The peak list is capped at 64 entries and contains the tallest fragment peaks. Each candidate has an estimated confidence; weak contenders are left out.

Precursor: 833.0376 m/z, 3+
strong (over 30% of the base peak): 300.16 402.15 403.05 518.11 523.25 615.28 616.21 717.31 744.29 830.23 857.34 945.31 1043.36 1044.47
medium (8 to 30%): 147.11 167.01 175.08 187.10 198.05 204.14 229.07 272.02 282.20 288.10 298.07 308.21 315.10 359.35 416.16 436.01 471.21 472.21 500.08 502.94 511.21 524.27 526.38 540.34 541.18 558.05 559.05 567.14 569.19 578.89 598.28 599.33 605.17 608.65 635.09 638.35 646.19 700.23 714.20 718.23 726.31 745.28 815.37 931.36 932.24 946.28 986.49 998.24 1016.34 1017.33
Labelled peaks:
175.08: y1
288.10: y2
518.11: y4
615.28: y5
308.21: y5^2
744.29: y6
857.34: y7
986.49: y8
1043.36: y9
578.89: y10^2
402.15: b5
726.31: y6-18
198.05: b3-18
569.19: b11-18^2
598.28: y11-18^2 or y5-17
616.21: y5+i
745.28: y6+i
Sequence: GSAEGTS(+79.97)DLEQEGLGEIEPTEIR - 55%; or GSAEGT(+79.97)SDLEQEGLGEIEPTEIR - 25%; or GS(+79.97)AEGTSDLEQEGLGEIEPTEIR - 20%
Same sequence; the site is what is uncertain.
Source protein: PHD and RING finger domain-containing protein 1 (Phrf1, A6H619)
Residues: 913-935
Measured neutral mass: 2496.091 Da

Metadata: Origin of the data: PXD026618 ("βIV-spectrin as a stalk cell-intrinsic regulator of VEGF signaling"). Source organism: Mus musculus. Conditions of this sample: material: endothelial cells; extract: phosphopeptide enrichment, Fe-NTA. Measured on Orbitrap Fusion Lumos. Low-resolution MS/MS; allow 0.5 m/z on fragment masses.